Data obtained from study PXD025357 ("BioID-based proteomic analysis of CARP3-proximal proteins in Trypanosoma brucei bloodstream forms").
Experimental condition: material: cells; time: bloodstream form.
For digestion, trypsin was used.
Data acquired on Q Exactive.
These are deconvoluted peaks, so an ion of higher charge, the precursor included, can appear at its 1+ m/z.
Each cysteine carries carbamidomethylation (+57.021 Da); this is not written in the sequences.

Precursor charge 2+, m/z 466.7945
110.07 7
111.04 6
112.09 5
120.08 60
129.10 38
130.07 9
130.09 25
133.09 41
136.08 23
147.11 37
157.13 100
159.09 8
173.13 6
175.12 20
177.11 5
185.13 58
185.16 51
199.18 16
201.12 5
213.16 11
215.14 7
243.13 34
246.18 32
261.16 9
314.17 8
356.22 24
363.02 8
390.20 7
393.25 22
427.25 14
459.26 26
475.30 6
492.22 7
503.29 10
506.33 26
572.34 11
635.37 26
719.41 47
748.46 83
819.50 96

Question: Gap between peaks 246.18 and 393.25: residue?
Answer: The peaks are 147.07 apart, matching phenylalanine (F) with residue mass 147.07.

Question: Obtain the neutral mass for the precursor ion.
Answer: That works out to 931.574 Da: (m/z − 1.00728) × 2.

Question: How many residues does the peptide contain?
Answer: Number of residues: 8.

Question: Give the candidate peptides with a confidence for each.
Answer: IALELFVK
P(correct): 99%

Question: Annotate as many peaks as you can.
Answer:
| m/z | ion |
|---|---|
| 147.11 | y1 +K |
| 246.18 | y2 +V |
| 393.25 | y3 +F |
| 506.33 | y4 +L |
| 635.37 | y5 +E |
| 748.46 | y6 +L |
| 819.50 | y7 +A |
| 185.13 | b2 +IA |
| 427.25 | b4 +LE |
| 129.10 | y1-18 |
| 130.09 | y1-17 |
| 157.13 | a2 |
| 215.14 | LE-28 internal |
| 243.13 | LE internal |
| 261.16 | LF internal |
| 314.17 | ALE internal |
| 356.22 | LEL internal |
| 390.20 | ELF internal |
| 503.29 | LELF internal |
| 120.08 | immonium F |

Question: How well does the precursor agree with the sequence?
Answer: Theoretical m/z = 466.7944, thus error = +0.2 ppm.

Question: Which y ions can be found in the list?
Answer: y1, y2, y3, y4, y5, y6 and y7.

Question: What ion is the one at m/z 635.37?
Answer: That peak, m/z 635.37, is y5: the last 5 residues (ELFVK), charge 1+.